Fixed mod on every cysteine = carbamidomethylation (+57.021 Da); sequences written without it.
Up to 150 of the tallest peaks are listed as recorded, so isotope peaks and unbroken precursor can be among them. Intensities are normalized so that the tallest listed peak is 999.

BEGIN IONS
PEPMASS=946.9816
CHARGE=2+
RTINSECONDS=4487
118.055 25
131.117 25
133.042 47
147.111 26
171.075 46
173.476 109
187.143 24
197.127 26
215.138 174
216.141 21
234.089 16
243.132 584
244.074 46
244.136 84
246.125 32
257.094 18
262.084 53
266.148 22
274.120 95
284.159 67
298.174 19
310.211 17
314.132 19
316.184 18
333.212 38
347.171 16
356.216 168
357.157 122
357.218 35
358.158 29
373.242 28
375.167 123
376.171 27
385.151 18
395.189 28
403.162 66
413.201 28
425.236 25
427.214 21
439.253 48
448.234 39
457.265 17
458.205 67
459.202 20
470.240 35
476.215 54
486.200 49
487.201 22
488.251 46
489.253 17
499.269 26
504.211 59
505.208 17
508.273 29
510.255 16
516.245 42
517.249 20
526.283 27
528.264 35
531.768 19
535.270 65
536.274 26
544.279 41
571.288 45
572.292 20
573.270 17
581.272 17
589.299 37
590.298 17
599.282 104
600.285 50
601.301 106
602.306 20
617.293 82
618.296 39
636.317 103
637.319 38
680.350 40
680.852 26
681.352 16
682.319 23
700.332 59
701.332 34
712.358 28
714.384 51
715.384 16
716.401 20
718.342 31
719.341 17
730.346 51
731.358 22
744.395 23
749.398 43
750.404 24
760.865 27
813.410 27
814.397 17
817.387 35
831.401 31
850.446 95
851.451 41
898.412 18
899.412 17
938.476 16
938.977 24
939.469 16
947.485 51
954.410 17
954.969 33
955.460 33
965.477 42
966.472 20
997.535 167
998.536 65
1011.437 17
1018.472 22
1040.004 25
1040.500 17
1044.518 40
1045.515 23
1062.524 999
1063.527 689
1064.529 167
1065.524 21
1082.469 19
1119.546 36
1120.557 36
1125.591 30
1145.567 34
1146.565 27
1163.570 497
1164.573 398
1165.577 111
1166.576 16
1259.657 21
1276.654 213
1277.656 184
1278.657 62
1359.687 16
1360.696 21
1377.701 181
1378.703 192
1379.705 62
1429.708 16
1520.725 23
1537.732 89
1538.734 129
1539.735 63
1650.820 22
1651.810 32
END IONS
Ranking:
1. IEICTLTPDTLTSDSVK: 99%
Mods: only the fixed ones
Calculated mass: 1891.9449 Da
Mass error: +2.0 ppm
Share of listed intensity explained: 76%
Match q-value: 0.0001
What each peak is:
mz,ion
147.11,y1
333.21,y3
448.23,y4
535.27,y5
636.32,y6
749.40,y7
850.45,y8
965.48,y9
1062.52,y10
531.77,y10²⁺
1163.57,y11
1276.65,y12
1377.70,y13
1537.73,y14
1650.82,y15
243.13,b2
356.22,b3
516.25,b4
617.29,b5
316.18,y3-NH3
1044.52,y10-H2O
1145.57,y11-H2O
1359.69,y13-H2O
680.35,y13-H2O²⁺
599.28,b5-H2O
813.41,b7-H2O
215.14,a2
488.25,a4
589.30,a5
234.09,internal-CT-CO
244.07,internal-CT-H2O
246.13,internal-IC-CO
262.08,internal-CT
274.12,internal-IC
314.13,internal-TPD
357.16,internal-ICT-H2O
375.17,internal-ICT
385.15,internal-EIC-H2O
403.16,internal-EIC
427.21,internal-LTPD
476.22,internal-CTLT
504.21,internal-EICT
528.26,internal-PDTLT
133.04,imm(C(cam))
216.14,a2 isotope
244.14,b2 isotope
357.22,b3 isotope
358.16,internal-ICT-H2O isotope
376.17,internal-ICT isotope
489.25,a4 isotope
517.25,b4 isotope
536.27,y5 isotope
590.30,a5 isotope
600.29,b5-H2O isotope
618.30,b5 isotope
637.32,y6 isotope
680.85,y13-H2O²⁺ isotope
681.35,y13-H2O²⁺ 2nd isotope
750.40,y7 isotope
851.45,y8 isotope
966.47,y9 isotope
1045.52,y10-H2O isotope
1063.53,y10 isotope
1064.53,y10 2nd isotope
1065.52,y10 3rd isotope
1146.57,y11-H2O isotope
1164.57,y11 isotope
1165.58,y11 2nd isotope
1166.58,y11 3rd isotope
1277.66,y12 isotope
1278.66,y12 2nd isotope
1360.70,y13-H2O isotope
1378.70,y13 isotope
1379.71,y13 2nd isotope
1538.73,y14 isotope
1539.74,y14 2nd isotope
1651.81,y15 isotope

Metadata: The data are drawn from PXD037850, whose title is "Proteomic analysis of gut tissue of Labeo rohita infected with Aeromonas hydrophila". The specimen is from Labeo rohita. Proteins were cut into peptides with trypsin. Instrument used: Orbitrap Fusion. Fragmentation used: HCD.